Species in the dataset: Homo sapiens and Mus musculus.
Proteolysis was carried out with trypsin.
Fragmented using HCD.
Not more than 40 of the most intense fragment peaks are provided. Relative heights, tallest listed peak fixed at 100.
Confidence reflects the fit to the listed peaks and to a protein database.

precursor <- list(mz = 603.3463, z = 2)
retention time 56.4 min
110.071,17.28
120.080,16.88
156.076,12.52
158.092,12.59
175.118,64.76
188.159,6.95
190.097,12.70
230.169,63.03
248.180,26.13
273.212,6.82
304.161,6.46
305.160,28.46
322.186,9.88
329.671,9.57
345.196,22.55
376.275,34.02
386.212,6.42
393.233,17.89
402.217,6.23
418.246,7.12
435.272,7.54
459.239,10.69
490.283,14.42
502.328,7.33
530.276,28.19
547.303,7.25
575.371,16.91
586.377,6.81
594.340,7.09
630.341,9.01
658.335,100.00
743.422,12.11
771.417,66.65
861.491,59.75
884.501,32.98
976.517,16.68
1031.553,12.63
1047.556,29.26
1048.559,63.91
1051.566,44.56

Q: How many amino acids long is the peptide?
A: The peptide has 9 residues.

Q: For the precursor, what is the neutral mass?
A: Evaluating 2 × (m/z − 1.00728) gives 1204.678 Da.

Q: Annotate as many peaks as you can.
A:
* 120.080 = imm. F
* 158.092 = y1-NH3
* 175.118 = y1
* 230.169 = tag ion
* 305.160 = y2-NH3
* 322.186 = y2
* 345.196 = b1
* 402.217 = b2
* 418.246 = y3-NH3
* 435.272 = y3
* 459.239 = b3
* 530.276 = b4
* 594.340 = p-H2O(2+)
* 630.341 = a5
* 658.335 = b5
* 743.422 = a6
* 771.417 = b6
* 861.491 = y8
* 884.501 = b7

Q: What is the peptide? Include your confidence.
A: [+229.1629]-DGGAQLLFR
How sure: 0.99

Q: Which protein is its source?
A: Anoctamin-10 (ANO10, Q9NW15, Homo sapiens), residues 45 to 53; it is shared, with other genes numbering 1.

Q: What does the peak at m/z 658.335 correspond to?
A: m/z 658.335 is assigned as b5, that is, the first 5 residues (DGGAQ), charge 1+.

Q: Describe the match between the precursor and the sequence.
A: Using the theoretical m/z of 603.3456, one obtains an error of +1.1 ppm.

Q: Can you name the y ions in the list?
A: y1, y2, y3 and y8.